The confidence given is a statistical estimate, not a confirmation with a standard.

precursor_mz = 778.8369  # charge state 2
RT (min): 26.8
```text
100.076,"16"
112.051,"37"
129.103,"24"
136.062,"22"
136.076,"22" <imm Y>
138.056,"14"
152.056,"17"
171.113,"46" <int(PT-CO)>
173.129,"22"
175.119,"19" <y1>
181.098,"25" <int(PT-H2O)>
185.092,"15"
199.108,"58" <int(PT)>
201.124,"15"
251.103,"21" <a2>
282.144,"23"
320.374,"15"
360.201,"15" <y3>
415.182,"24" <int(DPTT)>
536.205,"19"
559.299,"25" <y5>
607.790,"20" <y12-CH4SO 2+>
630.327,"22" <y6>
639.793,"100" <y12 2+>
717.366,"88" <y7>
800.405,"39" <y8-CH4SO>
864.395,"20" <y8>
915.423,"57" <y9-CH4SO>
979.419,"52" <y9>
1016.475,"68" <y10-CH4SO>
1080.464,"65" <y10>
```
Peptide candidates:
#1 YDPTTN[Deamidated]M[Oxidation]SAQAANR (99%)
PTMs: deamidation on N6 and oxidation on M7; Calculated monoisotopic mass: 1555.6573 Da; Error: +1.3 ppm; Backbone bonds with an ion: 9 of 13; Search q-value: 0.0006; From protein: Serine/threonine-protein kinase RIO1 (RIOK1, Q9VTL5); Residues: 147-160; Species: Drosophila melanogaster

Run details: Organism: Drosophila melanogaster. The enzyme used for digestion was trypsin. The mass spectrometer used was Q Exactive, with HCD as the fragmentation method.